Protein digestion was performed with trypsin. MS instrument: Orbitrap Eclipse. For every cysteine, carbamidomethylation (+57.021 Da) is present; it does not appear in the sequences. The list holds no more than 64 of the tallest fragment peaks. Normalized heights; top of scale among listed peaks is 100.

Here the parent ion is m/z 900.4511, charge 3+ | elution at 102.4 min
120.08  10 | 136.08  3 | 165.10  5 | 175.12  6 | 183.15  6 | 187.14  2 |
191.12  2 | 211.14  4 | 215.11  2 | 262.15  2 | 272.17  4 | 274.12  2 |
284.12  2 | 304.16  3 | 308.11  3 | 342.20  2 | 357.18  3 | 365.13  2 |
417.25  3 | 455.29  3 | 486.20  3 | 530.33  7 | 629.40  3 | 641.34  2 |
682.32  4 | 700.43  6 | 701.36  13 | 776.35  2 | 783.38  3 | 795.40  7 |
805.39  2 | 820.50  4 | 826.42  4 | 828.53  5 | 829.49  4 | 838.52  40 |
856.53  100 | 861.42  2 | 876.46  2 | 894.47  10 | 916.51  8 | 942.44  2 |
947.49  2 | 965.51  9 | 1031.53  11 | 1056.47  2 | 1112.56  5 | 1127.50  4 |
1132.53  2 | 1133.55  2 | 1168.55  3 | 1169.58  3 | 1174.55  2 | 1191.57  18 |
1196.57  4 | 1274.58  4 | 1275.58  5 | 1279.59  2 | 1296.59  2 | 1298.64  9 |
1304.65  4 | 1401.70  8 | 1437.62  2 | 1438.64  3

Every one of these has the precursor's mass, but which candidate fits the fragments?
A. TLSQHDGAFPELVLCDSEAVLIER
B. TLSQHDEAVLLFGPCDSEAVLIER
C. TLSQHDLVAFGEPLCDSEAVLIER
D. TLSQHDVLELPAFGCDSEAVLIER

The peptide is TLSQHDLVAFGEPLCDSEAVLIER (C). Matches (b and y ions) = 12 for A, 11 for B, 18 for C and 12 for D.

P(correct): 0.99
Peak identities: 175.12 [y1], 304.16 [y2], 417.25 [y3], 530.33 [y4], 629.40 [y5], 700.43 [y6], 916.51 [y8], 1031.53 [y9], 1191.57 [y10], 1304.65 [y11], 1401.70 [y12], 701.36 [y12²⁺], 682.32 [b6], 795.40 [b7], 894.47 [b8], 965.51 [b9], 1112.56 [b10], 1298.64 [b12], 342.20 [y6-NH3²⁺], 876.46 [b8-H2O], 947.49 [b9-H2O], 1133.55 [b21-NH3²⁺], 187.14 [a2], 183.15 [int. PL-CO], 211.14 [int. PL], 284.12 [int. GEP], 455.29 [int. VLIE], 486.20 [int. PLCD], 120.08 [immonium F]